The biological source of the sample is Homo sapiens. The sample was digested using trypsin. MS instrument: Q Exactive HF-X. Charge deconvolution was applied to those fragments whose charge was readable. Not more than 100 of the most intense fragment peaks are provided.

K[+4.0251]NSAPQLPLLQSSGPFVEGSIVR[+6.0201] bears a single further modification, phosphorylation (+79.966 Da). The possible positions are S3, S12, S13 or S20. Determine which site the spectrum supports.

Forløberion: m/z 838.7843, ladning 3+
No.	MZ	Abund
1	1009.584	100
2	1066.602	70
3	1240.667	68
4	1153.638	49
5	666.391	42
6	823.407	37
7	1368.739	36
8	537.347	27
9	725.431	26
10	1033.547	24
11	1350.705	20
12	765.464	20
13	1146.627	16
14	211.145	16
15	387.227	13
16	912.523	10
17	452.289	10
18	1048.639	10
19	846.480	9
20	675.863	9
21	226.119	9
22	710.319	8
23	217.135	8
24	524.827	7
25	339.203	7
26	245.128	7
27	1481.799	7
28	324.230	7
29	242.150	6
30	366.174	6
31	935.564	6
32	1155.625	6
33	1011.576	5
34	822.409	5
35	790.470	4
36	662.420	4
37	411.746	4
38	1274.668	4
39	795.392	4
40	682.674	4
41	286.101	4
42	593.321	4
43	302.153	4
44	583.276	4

Compatible with b7 at 823.407, y12 at 1240.667 and y13 at 1368.739: S3. Not compatible: S12. Ion evidence (b7 at 823.407, y11 at 1153.638 and y12 at 1240.667) fits S3, not S13. y9 at 1009.584, y10 at 1066.602 and y12 at 1240.667 can be matched with the modification on S3, but not with it on S20. Site: S3. Peptide: K[+4.0251]NS[+79.9663]APQLPLLQSSGPFVEGSIVR[+6.0201].

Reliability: near certain
Fragment ions:
1009.584,y9
1066.602,y10
1240.667,y12
1153.638,y11
666.391,y6
823.407,b7
1368.739,y13
537.347,y5
725.431,b7-H3PO4
1033.547,b9
1350.705,y13-H2O
765.464,y7
1146.627,b10
211.145,internal-LP
387.227,b4-H3PO4
912.523,y8
452.289,internal-QLPL
1048.639,b10-H3PO4
846.480,y16 2+
675.863,y13-H2O 2+
226.119,internal-PQ
710.319,b6
217.135,internal-PF-CO
524.827,b10-H3PO4 2+
339.203,internal-PQL
245.128,internal-PF
1481.799,y14
324.230,internal-LPL
242.150,internal-QL
935.564,b9-H3PO4
411.746,b8-H3PO4 2+
302.153,internal-GPF